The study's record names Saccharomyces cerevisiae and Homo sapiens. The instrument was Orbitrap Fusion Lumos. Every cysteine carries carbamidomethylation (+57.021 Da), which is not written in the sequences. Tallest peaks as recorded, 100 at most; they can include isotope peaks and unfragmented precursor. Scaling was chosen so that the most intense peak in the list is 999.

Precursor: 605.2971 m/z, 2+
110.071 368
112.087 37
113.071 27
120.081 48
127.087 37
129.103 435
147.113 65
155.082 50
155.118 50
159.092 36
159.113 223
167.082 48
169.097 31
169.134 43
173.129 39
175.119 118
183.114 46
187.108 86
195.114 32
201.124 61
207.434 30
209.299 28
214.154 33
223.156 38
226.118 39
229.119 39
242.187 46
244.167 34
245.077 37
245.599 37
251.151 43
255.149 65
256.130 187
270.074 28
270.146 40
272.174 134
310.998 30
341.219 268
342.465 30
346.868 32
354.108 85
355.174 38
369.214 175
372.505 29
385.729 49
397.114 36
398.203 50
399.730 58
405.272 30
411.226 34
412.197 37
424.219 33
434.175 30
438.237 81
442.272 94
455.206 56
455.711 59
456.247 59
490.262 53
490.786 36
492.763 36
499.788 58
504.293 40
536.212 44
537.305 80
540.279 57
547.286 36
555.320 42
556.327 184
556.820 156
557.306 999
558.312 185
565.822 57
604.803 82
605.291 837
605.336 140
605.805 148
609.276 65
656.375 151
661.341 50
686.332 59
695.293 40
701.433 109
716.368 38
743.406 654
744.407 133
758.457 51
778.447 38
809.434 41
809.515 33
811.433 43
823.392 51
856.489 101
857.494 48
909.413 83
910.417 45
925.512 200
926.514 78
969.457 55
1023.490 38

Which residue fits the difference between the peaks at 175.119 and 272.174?
The spacing comes out at 97.055. That corresponds to proline (P), residue mass 97.053.

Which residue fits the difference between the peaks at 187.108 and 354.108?
Spacing 167.000 -> serine (S) with phosphorylation, residue mass 166.998.

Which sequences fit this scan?
1. SVS(ph)ISVPSTPR (prob. 0.98)

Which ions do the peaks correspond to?
m/z 112.087: imm. R-NH3
m/z 159.113: a2
m/z 169.097: b2-H2O
m/z 173.129: internal IS-CO
m/z 175.119: y1
m/z 183.114: internal IS-H2O
m/z 187.108: b2
m/z 201.124: internal IS
m/z 255.149: y2-NH3
m/z 256.130: b3-H3PO4
m/z 272.174: y2
m/z 354.108: b3
m/z 369.214: b4-H3PO4
m/z 456.247: b5-H3PO4
m/z 536.212: b5-H2O
m/z 540.279: y5-NH3
m/z 555.320: b6-H3PO4
m/z 557.306: y5
m/z 558.312: y5 M+1
m/z 605.291: parent++
m/z 656.375: y6
m/z 743.406: y7
m/z 744.407: y7 M+1
m/z 856.489: y8
m/z 857.494: y8 M+1
m/z 925.512: y9-H3PO4
m/z 926.514: y9-H3PO4 M+1
m/z 1023.490: y9